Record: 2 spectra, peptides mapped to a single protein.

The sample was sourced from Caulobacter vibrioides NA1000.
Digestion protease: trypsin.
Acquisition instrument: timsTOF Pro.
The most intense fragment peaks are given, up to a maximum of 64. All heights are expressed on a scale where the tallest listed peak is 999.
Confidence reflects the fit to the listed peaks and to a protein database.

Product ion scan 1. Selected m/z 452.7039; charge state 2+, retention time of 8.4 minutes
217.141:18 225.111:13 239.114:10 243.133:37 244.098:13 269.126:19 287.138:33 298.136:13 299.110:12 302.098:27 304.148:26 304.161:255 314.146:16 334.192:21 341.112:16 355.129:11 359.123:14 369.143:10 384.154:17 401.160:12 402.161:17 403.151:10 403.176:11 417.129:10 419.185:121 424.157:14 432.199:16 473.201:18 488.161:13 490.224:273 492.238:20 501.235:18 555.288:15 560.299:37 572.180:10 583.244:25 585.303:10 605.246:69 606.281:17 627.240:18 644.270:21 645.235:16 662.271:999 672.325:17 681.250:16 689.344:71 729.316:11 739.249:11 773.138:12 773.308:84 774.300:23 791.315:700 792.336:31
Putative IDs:
1. IEGN[Deamidated]ADER | almost certain
Annotated peaks:
243.133	b(2)
287.138	y(2)-NH3
302.098	int(EGN[Deamidated])
304.161	y(2)
402.161	y(3)-NH3
419.185	y(3)
473.201	y(4)-NH3
490.224	y(4)
605.246	y(5)
662.271	y(6)
773.308	y(7)-H2O
791.315	y(7)

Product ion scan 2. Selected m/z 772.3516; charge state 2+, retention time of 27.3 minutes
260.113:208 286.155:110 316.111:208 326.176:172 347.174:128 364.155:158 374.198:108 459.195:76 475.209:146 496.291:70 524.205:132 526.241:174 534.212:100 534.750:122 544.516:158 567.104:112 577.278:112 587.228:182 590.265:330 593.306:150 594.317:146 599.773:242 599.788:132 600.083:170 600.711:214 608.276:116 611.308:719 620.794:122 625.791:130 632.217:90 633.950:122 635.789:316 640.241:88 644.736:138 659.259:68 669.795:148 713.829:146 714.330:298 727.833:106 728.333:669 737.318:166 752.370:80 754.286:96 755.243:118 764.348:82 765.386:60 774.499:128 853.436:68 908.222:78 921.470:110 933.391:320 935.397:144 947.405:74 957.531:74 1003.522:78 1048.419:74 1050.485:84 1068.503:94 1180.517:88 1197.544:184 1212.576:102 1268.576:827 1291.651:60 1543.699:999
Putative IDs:
1. ERPIDPGSSEEAWA | almost certain
Annotated peaks:
286.155	b(2)
347.174	y(3)
374.198	b(7)-H2O^2+
496.291	b(4)
526.241	b(10)-NH3^2+
534.750	b(10)^2+
587.228	int(PGSSEE)
590.265	b(11)-H2O^2+
593.306	b(5)-H2O
611.308	b(5)
625.791	b(12)-H2O^2+
727.833	b(13)^2+
765.386	b(7)
933.391	y(9)
1048.419	y(10)
1050.485	b(10)-H2O
1068.503	b(10)
1180.517	b(11)-NH3
1197.544	b(11)
1268.576	b(12)
1543.699	precursor

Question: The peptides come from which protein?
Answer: Peptidoglycan-associated lipoprotein (pal, A0A0H3CC28).

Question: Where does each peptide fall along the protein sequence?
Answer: IEGNADER (115-122), ERPIDPGSSEEAWA (161-174).

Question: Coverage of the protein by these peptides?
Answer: They cover 22 of 188 residues (12%).